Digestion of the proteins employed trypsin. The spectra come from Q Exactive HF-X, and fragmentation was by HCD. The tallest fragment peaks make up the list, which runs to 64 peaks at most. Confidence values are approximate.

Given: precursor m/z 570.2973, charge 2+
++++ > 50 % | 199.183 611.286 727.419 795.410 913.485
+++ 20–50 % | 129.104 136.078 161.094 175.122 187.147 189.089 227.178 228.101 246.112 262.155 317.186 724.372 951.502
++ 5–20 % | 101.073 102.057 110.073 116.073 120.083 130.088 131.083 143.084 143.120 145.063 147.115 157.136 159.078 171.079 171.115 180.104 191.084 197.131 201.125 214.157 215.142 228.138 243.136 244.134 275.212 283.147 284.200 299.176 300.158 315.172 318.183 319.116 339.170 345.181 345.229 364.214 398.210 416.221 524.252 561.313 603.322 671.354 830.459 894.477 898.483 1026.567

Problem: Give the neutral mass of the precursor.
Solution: Take the m/z, subtract 1.00728, multiply what remains by 2, and you get 1138.580 Da.

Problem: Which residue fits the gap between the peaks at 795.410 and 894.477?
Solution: Measured gap 99.067 versus residue mass 99.068: a match to valine (V).

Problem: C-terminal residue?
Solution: R, arginine.

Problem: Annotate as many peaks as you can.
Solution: 120.083 immonium F | 161.094 a2 | 171.079 b2-18 | 175.122 y1 | 189.089 b2 | 228.101 b3-18 | 228.138 int GVA | 244.134 int SGV | 246.112 b3 | 262.155 y2 | 315.172 int SGVA | 317.186 a4 | 345.181 b4 | 398.210 y7(2+) | 416.221 b5 | 524.252 y4 | 611.286 y5 | 724.372 y6 | 795.410 y7 | 894.477 y8 | 951.502 y9

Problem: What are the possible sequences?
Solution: TSGVAISFDSR (prob. 0.99)
Looks chimeric with: LIGEPNEVLR (2+), giving 227.178 b2 | 284.200 b3 | 727.419 y6 | 913.485 y8 | 1026.567 y9